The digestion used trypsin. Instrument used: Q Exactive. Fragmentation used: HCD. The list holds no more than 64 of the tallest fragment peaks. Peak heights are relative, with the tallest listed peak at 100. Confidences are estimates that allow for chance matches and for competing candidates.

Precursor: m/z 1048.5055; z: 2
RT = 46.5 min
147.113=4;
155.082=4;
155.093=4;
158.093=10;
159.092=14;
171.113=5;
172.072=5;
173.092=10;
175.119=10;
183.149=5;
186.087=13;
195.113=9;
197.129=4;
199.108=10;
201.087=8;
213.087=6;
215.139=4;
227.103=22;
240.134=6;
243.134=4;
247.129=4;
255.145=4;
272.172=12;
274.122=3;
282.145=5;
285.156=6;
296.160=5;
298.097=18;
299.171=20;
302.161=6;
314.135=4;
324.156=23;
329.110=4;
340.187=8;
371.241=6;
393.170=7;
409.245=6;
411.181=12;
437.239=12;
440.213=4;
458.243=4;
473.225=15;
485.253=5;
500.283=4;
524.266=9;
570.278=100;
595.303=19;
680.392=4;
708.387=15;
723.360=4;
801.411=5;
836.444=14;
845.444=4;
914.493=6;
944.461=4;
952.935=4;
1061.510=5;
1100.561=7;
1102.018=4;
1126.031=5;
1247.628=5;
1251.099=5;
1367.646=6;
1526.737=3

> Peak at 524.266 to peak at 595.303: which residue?
Spacing 71.037 -> alanine (A), residue mass 71.037.

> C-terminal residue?
Aspartate (D)

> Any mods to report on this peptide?
Yes. Mods: carbamidomethylation on C2.

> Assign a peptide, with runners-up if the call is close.
HC[+57.0215]ILAIQPDTEFTPPELD, confident

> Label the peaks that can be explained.
y2+ = 247.129; int(TPP) = 296.160; b2+ = 298.097; int(PDT) = 314.135; int(PPE) = 324.156; int(PEL) = 340.187; b3-H2O+ = 393.170; b3+ = 411.181; int(PPEL) = 437.239; int(C[+57.0215]ILA) = 458.243; y4+ = 473.225; b4+ = 524.266; y5+ = 570.278; b5+ = 595.303; a6+ = 680.392; b6+ = 708.387; b7+ = 836.444; b13+ = 1526.737

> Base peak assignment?
m/z 570.278 represents y5+, namely the last 5 residues (PPELD), charge 1+.

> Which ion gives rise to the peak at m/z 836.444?
m/z 836.444 is due to b7+, that is, the first 7 residues (HCILAIQ), charge 1+.

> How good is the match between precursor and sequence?
Calculated m/z 1048.5039 implies an error of +1.5 ppm.